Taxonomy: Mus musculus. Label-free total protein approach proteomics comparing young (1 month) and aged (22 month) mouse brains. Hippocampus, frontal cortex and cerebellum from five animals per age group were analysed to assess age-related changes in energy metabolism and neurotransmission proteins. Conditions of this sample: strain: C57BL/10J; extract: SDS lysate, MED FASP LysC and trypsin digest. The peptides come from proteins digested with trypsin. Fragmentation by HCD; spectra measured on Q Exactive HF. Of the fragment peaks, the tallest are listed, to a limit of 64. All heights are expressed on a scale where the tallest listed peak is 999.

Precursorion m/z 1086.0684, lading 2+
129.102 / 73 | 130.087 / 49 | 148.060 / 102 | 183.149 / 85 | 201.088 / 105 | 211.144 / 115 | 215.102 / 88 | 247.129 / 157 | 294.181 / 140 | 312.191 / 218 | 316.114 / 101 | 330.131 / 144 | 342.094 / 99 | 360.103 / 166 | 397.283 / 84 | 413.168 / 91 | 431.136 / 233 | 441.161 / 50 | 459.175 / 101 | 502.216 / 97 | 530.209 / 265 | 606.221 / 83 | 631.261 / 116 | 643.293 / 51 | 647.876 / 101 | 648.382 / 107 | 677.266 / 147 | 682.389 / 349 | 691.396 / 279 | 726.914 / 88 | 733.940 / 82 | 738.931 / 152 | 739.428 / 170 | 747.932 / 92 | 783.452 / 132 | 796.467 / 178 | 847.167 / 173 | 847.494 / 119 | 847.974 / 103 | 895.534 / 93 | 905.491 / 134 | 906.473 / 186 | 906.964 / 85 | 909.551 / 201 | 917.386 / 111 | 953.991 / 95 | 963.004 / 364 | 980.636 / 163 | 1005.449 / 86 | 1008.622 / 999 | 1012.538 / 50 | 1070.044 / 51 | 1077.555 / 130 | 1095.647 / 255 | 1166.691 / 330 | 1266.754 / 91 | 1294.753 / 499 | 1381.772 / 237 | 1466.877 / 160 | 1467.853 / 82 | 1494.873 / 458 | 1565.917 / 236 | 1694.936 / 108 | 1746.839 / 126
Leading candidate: LPTISQRIVSAQSLAEDDVE (almost certain, 99%)
Modifications: none; Theoretical neutral mass: 2170.1117 Da; Precursor error: +4.8 ppm; Protein's organism: Mus musculus; Residues the ladder does not order: L1-P2, S5-R7
Marked peaks: 148.060 (y1); 247.129 (y2); 606.221 (y5); 677.266 (y6); 1005.449 (y9); 1746.839 (y16); 211.144 (b2); 312.191 (b3); 796.467 (b7); 909.551 (b8); 1008.622 (b9); 1095.647 (b10); 1166.691 (b11); 1294.753 (b12); 647.876 (b12++); 1381.772 (b13); 691.396 (b13++); 1494.873 (b14); 747.932 (b14++); 1565.917 (b15); 783.452 (b15++); 1694.936 (b16); 847.974 (b16++); 905.491 (b17++); 963.004 (b18++); 1012.538 (b19++); 459.175 (y4-H2O); 294.181 (b3-H2O); 682.389 (b13-H2O++); 738.931 (b14-H2O++); 739.428 (b14-NH3++); 953.991 (b18-H2O++); 183.149 (a2); 1266.754 (a12); 1466.877 (a14); 1077.555 (p-NH3++); 201.088 (internal AE); 215.102 (internal DV); 316.114 (internal AED); 330.131 (internal DDV); 342.094 (internal EDD-H2O); 360.103 (internal EDD); 648.382 (b12++ isotope)